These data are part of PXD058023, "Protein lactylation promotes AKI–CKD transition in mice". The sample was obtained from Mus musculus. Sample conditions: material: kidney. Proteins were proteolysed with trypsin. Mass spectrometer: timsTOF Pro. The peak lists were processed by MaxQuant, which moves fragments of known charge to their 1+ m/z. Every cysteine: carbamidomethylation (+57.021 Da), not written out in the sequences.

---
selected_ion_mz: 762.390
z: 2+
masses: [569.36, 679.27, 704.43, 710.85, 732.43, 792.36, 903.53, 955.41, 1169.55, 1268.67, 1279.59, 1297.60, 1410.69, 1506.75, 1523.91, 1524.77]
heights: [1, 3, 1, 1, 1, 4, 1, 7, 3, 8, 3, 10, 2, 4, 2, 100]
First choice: LLQK(hib)YLCDEQK (confidence 0.90)
Mods: hydroxyisobutyrylation on K4 | Monoisotopic mass: 1522.7701 Da | Share of listed intensity explained: 24% | Bond coverage: 6 of 10 | From protein: Eukaryotic translation initiation factor 4 gamma 1 (Eif4g1, Q6NZJ6) | Position in protein: 1510-1520 | Taxon: Mus musculus
Peak assignments: y9 at 1297.60; y7 at 955.41; y6 at 792.36; y5 at 679.27; y9-H2O at 1279.59; y8 at 1169.55; y10 at 1410.69; b5 at 732.43; b4 at 569.36; a5 at 704.43